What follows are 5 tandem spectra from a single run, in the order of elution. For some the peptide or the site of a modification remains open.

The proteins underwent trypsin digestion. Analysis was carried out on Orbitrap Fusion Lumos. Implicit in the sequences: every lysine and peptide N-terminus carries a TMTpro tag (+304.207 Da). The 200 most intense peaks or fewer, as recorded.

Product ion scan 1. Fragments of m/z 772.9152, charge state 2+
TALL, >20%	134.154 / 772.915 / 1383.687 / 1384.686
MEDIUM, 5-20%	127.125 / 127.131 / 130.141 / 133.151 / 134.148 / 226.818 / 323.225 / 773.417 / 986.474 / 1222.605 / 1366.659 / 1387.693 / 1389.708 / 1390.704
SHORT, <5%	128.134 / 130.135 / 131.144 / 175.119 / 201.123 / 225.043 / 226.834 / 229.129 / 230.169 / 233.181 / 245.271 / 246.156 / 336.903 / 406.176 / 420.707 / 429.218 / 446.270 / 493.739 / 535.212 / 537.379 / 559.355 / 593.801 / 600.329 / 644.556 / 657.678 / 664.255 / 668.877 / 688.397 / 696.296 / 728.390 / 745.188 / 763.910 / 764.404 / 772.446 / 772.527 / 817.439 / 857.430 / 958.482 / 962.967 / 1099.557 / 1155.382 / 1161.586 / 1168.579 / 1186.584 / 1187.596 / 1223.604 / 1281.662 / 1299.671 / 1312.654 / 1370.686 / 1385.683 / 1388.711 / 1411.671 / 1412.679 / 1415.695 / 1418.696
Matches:
- Q(-nh3)PSQEELSIAR | low, 55%
- QPSQ(-nh3)EELSIAR | very low, 20%
- something unlisted | very low, 25%
The doubt is over which residue is modified.
Observed mass: 1543.816 Da
Labelled peaks, assuming the first: 175.119 (y1); 246.156 (y2); 446.270 (y4); 559.355 (y5); 688.397 (y6); 817.439 (y7); 600.329 (b3); 728.390 (b4); 857.430 (b5); 986.474 (b6); 1099.557 (b7); 1186.584 (b8); 1299.671 (b9); 229.129 (y2-NH3); 1168.579 (b8-H2O); 1281.662 (b9-H2O); 958.482 (a6); 763.910 (p-H2O²⁺); 772.915 (p²⁺); 127.125 (reporter); 127.131 (reporter); 128.134 (reporter); 130.135 (reporter); 130.141 (reporter); 131.144 (reporter); 133.151 (reporter); 134.148 (reporter); 134.154 (reporter); 773.417 (p²⁺ M+1); 1187.596 (b8 M+1)

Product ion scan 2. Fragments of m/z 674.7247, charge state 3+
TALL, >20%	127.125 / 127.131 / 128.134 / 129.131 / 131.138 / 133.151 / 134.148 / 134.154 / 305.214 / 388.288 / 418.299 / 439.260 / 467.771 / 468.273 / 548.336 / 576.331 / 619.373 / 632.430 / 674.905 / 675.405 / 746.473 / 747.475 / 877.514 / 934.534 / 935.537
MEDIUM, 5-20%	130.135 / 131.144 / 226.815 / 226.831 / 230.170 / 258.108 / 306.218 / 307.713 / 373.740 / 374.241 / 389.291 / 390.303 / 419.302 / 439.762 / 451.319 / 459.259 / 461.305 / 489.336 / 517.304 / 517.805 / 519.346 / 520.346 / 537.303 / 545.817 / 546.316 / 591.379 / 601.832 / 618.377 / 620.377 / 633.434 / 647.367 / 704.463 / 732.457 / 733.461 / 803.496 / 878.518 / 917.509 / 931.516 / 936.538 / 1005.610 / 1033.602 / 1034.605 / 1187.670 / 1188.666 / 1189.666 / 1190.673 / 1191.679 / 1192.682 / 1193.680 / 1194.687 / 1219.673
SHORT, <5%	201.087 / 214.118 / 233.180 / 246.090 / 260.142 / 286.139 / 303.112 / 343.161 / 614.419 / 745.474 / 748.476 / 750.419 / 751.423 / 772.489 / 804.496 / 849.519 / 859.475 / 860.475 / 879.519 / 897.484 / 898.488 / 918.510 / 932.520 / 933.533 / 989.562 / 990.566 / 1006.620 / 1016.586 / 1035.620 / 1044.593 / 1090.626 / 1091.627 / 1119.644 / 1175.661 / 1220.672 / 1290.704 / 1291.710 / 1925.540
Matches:
- ITLNMGVGEAIAD(-h2o)K | fairly high, 90%
Modified residues: dehydration on D13
Explained intensity: 64%
Observed mass: 2021.152 Da
Labelled peaks: 451.319 (y1); 548.336 (y2); 619.373 (y3); 732.457 (y4); 803.496 (y5); 989.562 (y7); 418.299 (b1); 519.346 (b2); 632.430 (b3); 746.473 (b4); 877.514 (b5); 934.534 (b6); 1033.602 (b7); 1090.626 (b8); 1219.673 (b9); 1290.704 (b10); 614.419 (b3-H2O); 917.509 (b6-NH3); 1016.586 (b7-NH3); 390.303 (a1); 849.519 (a5); 1005.610 (a7); 1191.679 (a9); 201.087 (internal-EA); 214.118 (internal-GVG); 246.090 (internal-NM); 258.108 (internal-GEA); 286.139 (internal-VGE); 303.112 (internal-NMG); 343.161 (internal-GVGE); 305.214 (whole tag); 127.125 (reporter); 127.131 (reporter); 128.134 (reporter); 129.131 (reporter); 130.135 (reporter); 131.138 (reporter); 131.144 (reporter); 133.151 (reporter); 134.148 (reporter); 134.154 (reporter); 306.218 (whole tag M+1); 419.302 (b1 M+1); 520.346 (b2 M+1); 620.377 (y3 M+1); 633.434 (b3 M+1); 733.461 (y4 M+1); 747.475 (b4 M+1); 748.476 (b4 M+2); 804.496 (y5 M+1); 878.518 (b5 M+1); 879.519 (b5 M+2); 918.510 (b6-NH3 M+1); 935.537 (b6 M+1); 936.538 (b6 M+2); 990.566 (y7 M+1); 1006.620 (a7 M+1); 1034.605 (b7 M+1); 1091.627 (b8 M+1); 1192.682 (a9 M+1); 1193.680 (a9 M+2); 1194.687 (a9 M+3); 1220.672 (b9 M+1); 1291.710 (b10 M+1)

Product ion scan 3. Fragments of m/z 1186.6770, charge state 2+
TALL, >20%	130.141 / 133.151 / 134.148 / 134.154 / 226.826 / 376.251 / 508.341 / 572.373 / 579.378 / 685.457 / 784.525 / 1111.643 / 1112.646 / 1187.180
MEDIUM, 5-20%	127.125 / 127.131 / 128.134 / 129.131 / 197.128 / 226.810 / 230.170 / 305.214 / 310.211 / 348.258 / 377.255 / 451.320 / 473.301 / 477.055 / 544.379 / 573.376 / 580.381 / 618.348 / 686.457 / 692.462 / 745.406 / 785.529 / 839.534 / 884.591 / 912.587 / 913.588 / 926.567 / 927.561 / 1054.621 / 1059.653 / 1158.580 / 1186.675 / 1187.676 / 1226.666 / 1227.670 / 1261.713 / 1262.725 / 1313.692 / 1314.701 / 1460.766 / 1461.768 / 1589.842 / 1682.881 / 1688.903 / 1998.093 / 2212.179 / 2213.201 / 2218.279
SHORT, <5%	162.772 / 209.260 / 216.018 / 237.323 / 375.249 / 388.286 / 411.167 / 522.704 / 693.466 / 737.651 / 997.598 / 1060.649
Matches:
- APVIVQFSN(deam)GGASFIAGK | high, 99%
Modified residues: deamidation on N9
Explained intensity: 73%
Observed mass: 2371.339 Da
Labelled peaks: 451.320 (y1); 508.341 (y2); 579.378 (y3); 692.462 (y4); 839.534 (y5); 926.567 (y6); 997.598 (y7); 1054.621 (y8); 1111.643 (y9); 1226.666 (y10); 1313.692 (y11); 1460.766 (y12); 376.251 (b1); 473.301 (b2); 572.373 (b3); 685.457 (b4); 784.525 (b5); 912.587 (b6); 1059.653 (b7); 1261.713 (b9); 348.258 (a1); 544.379 (a3); 884.591 (a6); 1186.675 (p²⁺); 197.128 (internal-PV); 310.211 (internal-PVI); 305.214 (whole tag); 127.125 (reporter); 127.131 (reporter); 128.134 (reporter); 129.131 (reporter); 130.141 (reporter); 133.151 (reporter); 134.148 (reporter); 134.154 (reporter); 377.255 (b1 M+1); 573.376 (b3 M+1); 580.381 (y3 M+1); 686.457 (b4 M+1); 693.466 (y4 M+1); 785.529 (b5 M+1); 913.588 (b6 M+1); 1060.649 (b7 M+1); 1112.646 (y9 M+1); 1262.725 (b9 M+1); 1314.701 (y11 M+1); 1461.768 (y12 M+1)

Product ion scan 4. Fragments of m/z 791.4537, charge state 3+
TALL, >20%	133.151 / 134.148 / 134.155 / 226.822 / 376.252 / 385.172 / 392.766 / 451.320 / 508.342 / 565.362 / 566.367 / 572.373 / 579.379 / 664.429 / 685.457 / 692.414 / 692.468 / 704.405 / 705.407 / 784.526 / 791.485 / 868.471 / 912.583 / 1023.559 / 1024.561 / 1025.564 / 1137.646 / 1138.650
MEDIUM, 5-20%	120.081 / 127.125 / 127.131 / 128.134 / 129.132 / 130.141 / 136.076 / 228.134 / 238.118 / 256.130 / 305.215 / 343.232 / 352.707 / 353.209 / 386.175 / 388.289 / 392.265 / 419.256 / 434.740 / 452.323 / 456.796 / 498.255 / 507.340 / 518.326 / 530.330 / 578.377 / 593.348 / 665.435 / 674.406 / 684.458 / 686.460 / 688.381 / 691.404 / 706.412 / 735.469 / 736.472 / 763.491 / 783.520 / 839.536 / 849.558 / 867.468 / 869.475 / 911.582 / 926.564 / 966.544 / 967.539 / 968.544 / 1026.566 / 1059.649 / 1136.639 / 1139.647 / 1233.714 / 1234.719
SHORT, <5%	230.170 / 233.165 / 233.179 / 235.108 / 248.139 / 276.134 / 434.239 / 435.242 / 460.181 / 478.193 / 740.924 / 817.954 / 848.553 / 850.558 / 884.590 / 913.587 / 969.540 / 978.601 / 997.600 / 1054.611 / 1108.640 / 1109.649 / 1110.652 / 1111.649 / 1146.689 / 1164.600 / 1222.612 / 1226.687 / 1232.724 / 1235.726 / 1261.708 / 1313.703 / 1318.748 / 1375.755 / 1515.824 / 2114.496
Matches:
- APVIVQFSN(deam)GGASFIAGK | high, 99%
Modified residues: deamidation on N9
Explained intensity: 47%
Observed mass: 2371.339 Da
Labelled peaks: 451.320 (y1); 508.342 (y2); 579.379 (y3); 692.468 (y4); 839.536 (y5); 926.564 (y6); 997.600 (y7); 1111.649 (y9); 1313.703 (y11); 376.252 (b1); 572.373 (b3); 685.457 (b4); 784.526 (b5); 912.583 (b6); 1059.649 (b7); 1146.689 (b8); 1261.708 (b9); 1375.755 (b11); 1515.824 (b13-H2O); 884.590 (a6); 1233.714 (a9); 228.134 (internal-VQ); 235.108 (internal-FS); 248.139 (internal-QF-CO); 276.134 (internal-QF); 478.193 (internal-QFSN(deam)); 120.081 (imm F); 305.215 (whole tag); 127.125 (reporter); 127.131 (reporter); 128.134 (reporter); 129.132 (reporter); 130.141 (reporter); 133.151 (reporter); 134.148 (reporter); 134.155 (reporter); 452.323 (y1 M+1); 686.460 (b4 M+1); 913.587 (b6 M+1); 1234.719 (a9 M+1); 1235.726 (a9 M+2)

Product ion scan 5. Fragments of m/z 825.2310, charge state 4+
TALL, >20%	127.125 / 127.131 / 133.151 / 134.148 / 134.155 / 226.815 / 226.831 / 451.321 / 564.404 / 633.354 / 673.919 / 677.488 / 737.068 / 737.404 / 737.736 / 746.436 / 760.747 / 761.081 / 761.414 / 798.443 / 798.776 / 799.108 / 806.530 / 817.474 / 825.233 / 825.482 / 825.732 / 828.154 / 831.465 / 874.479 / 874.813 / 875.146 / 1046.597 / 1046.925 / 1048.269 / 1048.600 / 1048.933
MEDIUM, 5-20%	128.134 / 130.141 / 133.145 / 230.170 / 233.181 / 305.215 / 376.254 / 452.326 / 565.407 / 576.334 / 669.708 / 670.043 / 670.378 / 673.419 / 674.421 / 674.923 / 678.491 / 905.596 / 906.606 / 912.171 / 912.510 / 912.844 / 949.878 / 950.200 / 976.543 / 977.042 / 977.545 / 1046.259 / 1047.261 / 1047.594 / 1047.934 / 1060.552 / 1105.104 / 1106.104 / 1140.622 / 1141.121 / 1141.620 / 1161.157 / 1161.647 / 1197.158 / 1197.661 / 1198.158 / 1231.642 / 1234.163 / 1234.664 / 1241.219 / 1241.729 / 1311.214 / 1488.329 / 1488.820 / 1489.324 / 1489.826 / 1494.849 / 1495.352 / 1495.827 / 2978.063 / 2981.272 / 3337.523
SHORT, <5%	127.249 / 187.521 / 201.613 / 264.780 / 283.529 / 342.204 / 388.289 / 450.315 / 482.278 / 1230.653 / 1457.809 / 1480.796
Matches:
- AAEGIAPKPLDANQMAALVELLK with a sodium ion in place of a proton (+21.982 Da); the site is not settled | fairly high, 90%
Observed mass: 3296.895 Da
Labelled peaks: 451.321 (y1); 564.404 (y2); 677.488 (y3); 806.530 (y4); 905.596 (y5); 976.543 (y15²⁺); 1241.219 (y17²⁺); 376.254 (b1); 576.334 (b3); 633.354 (b4); 746.436 (b5); 817.474 (b6); 673.919 (b8²⁺); 1105.104 (b16²⁺); 1140.622 (b17²⁺); 1197.158 (b18²⁺); 1311.214 (b20²⁺); 825.233 (p⁴⁺); 342.204 (internal-LVE); 305.215 (whole tag); 127.125 (reporter); 127.131 (reporter); 128.134 (reporter); 130.141 (reporter); 133.145 (reporter); 133.151 (reporter); 134.148 (reporter); 134.155 (reporter); 452.326 (y1 M+1); 565.407 (y2 M+1); 674.421 (b8²⁺ M+1); 674.923 (b8²⁺ M+2); 678.491 (y3 M+1); 825.482 (p⁴⁺ M+1); 825.732 (p⁴⁺ M+2); 906.606 (y5 M+1); 977.042 (y15²⁺ M+1); 977.545 (y15²⁺ M+2); 1141.121 (b17²⁺ M+1); 1141.620 (b17²⁺ M+2); 1197.661 (b18²⁺ M+1); 1198.158 (b18²⁺ M+2); 1241.729 (y17²⁺ M+1)